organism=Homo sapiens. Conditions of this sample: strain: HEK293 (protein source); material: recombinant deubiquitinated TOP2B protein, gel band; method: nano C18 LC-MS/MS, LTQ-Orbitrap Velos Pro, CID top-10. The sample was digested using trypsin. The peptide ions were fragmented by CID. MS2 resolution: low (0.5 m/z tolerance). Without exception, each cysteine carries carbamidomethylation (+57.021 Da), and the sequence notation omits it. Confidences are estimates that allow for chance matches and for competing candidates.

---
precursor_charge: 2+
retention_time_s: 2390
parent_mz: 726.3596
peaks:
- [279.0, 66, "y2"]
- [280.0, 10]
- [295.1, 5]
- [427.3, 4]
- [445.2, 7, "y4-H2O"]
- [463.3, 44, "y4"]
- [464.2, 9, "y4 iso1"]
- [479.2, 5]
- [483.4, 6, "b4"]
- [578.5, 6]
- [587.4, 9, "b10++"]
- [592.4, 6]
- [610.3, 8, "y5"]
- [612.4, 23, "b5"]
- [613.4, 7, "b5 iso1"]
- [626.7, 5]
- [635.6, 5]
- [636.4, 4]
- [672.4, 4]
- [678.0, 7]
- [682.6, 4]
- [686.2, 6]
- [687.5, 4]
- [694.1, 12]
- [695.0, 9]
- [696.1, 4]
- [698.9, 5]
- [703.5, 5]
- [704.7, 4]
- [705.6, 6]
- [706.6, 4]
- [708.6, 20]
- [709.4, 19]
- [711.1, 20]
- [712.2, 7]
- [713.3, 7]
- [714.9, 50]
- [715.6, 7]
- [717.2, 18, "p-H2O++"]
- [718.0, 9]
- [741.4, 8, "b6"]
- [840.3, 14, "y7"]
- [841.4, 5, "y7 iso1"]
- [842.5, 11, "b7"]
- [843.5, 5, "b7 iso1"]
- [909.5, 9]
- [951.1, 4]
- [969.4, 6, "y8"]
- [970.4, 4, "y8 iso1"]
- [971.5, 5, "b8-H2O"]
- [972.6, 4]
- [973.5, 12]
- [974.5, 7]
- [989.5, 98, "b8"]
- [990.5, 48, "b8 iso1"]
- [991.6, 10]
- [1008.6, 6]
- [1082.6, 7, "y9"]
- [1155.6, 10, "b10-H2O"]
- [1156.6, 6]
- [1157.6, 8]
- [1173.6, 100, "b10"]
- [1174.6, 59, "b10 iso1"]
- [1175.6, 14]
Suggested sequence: KLQLEETM[Oxidation]PSPY (confidence 99%)
Mods: oxidation on M8 | Formula: C64H102N14O22S | Theoretical neutral mass: 1450.7014 Da | Precursor mass error: +2.2 ppm | Explained intensity: 63% | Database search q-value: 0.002 | Organism: Homo sapiens | Precursor neutral mass: 1450.705 Da | Peptide ends: one end was not made by the enzyme | Order taken from the database: K1-Q3, P9-S10, P11-Y12